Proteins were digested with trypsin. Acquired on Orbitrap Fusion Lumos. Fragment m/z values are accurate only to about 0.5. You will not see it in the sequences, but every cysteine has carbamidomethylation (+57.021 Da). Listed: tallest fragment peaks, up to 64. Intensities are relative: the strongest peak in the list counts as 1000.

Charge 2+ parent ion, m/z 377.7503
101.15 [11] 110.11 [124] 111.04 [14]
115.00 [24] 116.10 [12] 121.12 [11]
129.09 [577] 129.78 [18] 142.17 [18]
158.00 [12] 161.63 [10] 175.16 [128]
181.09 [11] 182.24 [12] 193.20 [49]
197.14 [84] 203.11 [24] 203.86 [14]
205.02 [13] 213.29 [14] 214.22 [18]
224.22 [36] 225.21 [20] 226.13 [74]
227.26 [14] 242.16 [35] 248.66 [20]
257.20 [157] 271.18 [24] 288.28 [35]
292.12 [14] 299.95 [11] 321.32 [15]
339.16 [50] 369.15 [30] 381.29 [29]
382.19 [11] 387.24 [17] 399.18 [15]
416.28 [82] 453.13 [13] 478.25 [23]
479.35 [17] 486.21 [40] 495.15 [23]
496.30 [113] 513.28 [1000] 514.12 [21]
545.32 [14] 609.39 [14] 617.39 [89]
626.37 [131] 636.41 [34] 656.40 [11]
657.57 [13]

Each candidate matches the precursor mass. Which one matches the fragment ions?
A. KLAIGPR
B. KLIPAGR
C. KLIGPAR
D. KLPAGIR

The answer is D, KLPAGIR.

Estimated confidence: 98%
Labelled peaks: 175.16 y1; 224.22 b2-H2O; 242.16 b2; 257.20 y5 2+; 271.18 y2-NH3; 288.28 y2; 339.16 b3; 416.28 y4; 496.30 y5-NH3; 513.28 y5; 514.12 y5 isotope; 626.37 y6